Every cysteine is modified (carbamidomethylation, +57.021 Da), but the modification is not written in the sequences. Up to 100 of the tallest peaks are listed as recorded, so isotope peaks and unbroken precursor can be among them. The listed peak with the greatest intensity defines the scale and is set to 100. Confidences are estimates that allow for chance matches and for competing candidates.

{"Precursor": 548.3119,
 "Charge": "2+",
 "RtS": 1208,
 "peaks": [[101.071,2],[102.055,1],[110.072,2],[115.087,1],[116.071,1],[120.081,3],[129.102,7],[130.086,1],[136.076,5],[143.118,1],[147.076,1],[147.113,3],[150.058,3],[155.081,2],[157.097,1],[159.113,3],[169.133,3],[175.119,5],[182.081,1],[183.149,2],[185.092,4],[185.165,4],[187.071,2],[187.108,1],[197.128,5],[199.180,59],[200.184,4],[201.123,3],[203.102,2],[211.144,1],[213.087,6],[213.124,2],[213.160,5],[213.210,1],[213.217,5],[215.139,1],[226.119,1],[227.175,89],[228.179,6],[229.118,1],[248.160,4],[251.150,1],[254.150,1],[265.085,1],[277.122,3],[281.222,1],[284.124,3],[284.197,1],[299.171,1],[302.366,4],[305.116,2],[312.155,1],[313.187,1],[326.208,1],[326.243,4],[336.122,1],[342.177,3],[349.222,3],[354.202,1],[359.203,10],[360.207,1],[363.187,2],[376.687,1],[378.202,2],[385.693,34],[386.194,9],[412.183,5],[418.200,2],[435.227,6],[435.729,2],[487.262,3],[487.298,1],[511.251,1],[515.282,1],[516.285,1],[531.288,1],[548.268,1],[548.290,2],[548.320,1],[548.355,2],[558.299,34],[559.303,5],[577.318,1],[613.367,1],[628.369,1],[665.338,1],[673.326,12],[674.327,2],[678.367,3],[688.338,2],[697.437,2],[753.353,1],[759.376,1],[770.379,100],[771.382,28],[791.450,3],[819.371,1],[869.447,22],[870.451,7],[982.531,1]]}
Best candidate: LIVPDAQPSR (secure)
Elemental formula: C48H82N14O15; Theoretical neutral mass: 1094.6084 Da; Precursor error: +0.8 ppm; Backbone bonds with an ion: 8 of 9; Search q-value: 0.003; Neutral mass: 1094.609 Da; Residues the ladder does not order: P8-S9
Ions assigned:
| m/z | ion |
|---|---|
| 101.07 | imm(Q) |
| 157.10 | int PS-CO |
| 169.13 | int VP-CO |
| 175.12 | y1 |
| 185.09 | int PS |
| 185.17 | int IV-CO |
| 187.07 | int DA |
| 197.13 | int VP |
| 199.18 | a2 |
| 200.18 | a2 M+1 |
| 213.09 | int PD |
| 213.16 | int IV |
| 226.12 | int QP |
| 227.18 | b2 |
| 228.18 | b2 M+1 |
| 284.12 | int PDA |
| 312.16 | int VPD |
| 326.24 | b3 |
| 342.18 | y3-NH3 |
| 359.20 | y3 |
| 360.21 | y3 M+1 |
| 376.69 | y7-H2O^2+ |
| 385.69 | y7^2+ |
| 386.19 | y7^2+ M+1 |
| 412.18 | int PDAQ |
| 435.23 | y8^2+ |
| 435.73 | y8^2+ M+1 |
| 487.26 | y4 |
| 558.30 | y5 |
| 559.30 | y5 M+1 |
| 673.33 | y6 |
| 674.33 | y6 M+1 |
| 753.35 | y7-NH3 |
| 770.38 | y7 |
| 771.38 | y7 M+1 |
| 869.45 | y8 |
| 870.45 | y8 M+1 |
| 982.53 | y9 |

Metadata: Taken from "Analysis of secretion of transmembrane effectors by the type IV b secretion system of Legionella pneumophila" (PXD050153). Sample origin: Legionella pneumophila. The study asks how transmembrane-domain effectors of Legionella pneumophila are secreted by the type IVb (Dot/Icm) secretion system. Bacterial crude membranes were separated on a sucrose density gradient into 12 fractions, and fractions were analysed by in-gel digestion and LC-MS/MS to profile effector localisation. Some inner membrane samples were urea-extracted before analysis. Protein cleavage by trypsin. The measurements used Q Exactive as the mass spectrometer and HCD for fragmentation.